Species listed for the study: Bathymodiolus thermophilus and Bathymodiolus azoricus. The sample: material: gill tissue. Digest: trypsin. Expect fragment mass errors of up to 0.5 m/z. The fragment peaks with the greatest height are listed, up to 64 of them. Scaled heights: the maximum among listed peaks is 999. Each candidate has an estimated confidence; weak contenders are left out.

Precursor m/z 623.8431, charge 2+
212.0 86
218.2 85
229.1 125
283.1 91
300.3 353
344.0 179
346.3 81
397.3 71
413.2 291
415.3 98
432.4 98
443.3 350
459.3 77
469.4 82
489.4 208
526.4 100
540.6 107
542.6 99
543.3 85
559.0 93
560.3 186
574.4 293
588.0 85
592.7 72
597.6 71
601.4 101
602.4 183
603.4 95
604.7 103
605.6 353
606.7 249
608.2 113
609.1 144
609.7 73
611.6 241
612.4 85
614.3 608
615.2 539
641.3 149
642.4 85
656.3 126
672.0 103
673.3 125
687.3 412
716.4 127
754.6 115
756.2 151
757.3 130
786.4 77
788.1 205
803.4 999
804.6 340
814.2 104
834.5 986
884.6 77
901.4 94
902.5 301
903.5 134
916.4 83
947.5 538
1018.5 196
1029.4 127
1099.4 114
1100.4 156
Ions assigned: 218.2 (y2 +AK) | 346.3 (y3 +Q) | 459.3 (y4 +L) | 574.4 (y5 +D) | 687.3 (y6 +L) | 834.5 (y7 +F) | 947.5 (y8 +L) | 1018.5 (y9 +A) | 229.1 (b2 +NN) | 300.3 (b3 +A) | 413.2 (b4 +L) | 560.3 (b5 +F) | 673.3 (b6 +L) | 901.4 (b8 +DL) | 1029.4 (b9 +Q) | 1100.4 (b10 +A) | 212.0 (b2-17) | 283.1 (b3-17) | 656.3 (b6-17) | 884.6 (b8-17)
Suggested sequence: NNALFLDLQAK [confident, 99%]
Modifications: none
Theoretical neutral mass: 1245.6717 Da
Mass error: -0.1 ppm
Cleavages seen: 9 of 10
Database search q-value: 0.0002
Observed mass: 1245.672 Da
Residues whose order the peaks leave open: none